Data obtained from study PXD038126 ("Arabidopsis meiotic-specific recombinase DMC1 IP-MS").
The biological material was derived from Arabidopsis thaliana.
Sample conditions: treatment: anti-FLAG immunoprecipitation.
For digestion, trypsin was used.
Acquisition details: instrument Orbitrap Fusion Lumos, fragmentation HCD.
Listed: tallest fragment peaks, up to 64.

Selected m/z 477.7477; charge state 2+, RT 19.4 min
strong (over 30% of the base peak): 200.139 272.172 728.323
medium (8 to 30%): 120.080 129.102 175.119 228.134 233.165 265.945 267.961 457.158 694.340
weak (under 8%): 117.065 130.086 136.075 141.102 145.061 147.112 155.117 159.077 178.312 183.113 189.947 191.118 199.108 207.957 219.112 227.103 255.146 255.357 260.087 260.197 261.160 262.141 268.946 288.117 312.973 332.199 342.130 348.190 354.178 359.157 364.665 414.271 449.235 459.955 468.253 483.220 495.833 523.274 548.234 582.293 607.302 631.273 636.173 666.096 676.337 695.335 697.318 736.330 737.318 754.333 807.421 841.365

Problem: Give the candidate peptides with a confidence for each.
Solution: FLSSATNSK - 99%

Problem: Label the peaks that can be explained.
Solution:
120.080 → imm F
129.102 → y1-18
130.086 → y1-17
147.112 → y1
233.165 → a2
261.160 → b2
348.190 → b3
449.235 → y4
607.302 → b6
694.340 → y7
807.421 → y8

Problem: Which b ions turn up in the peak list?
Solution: b2, b3 and b6.